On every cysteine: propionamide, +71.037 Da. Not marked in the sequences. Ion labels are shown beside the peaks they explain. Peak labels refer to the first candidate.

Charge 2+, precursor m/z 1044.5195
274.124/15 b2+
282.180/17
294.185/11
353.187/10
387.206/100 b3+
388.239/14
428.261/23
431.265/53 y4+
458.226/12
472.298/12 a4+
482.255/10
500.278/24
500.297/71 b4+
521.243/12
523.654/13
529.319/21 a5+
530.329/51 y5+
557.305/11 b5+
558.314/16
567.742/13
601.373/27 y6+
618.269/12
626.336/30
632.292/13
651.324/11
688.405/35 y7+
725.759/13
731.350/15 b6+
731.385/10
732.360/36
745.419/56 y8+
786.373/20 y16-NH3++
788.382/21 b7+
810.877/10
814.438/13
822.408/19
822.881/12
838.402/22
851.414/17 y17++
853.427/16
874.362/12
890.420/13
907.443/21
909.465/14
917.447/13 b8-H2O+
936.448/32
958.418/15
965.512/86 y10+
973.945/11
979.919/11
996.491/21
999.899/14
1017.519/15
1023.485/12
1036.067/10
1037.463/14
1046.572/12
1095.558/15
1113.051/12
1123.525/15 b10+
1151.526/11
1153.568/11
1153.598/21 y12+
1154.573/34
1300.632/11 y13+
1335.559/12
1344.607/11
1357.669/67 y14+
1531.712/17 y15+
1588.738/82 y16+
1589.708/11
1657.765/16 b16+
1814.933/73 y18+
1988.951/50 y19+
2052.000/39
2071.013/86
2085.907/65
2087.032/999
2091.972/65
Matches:
  VCLIGCGFSTGYGSAVNVAK: very strong
Modifications: only the fixed ones; Precursor mass error: +3.1 ppm; Neutral mass: 2087.024 Da; Residues whose order the peaks leave open: S9-T10, G11-Y12, N17-K20

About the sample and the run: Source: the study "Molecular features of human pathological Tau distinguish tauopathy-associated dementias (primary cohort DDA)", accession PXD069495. The sample was sourced from Homo sapiens. Recorded for this sample: material: cerebral cortex; clinical group: chronic traumatic encephalopathy; extract: sarkosyl-insoluble fraction. Enzymatic digestion was performed using trypsin. These spectra were measured on timsTOF Pro.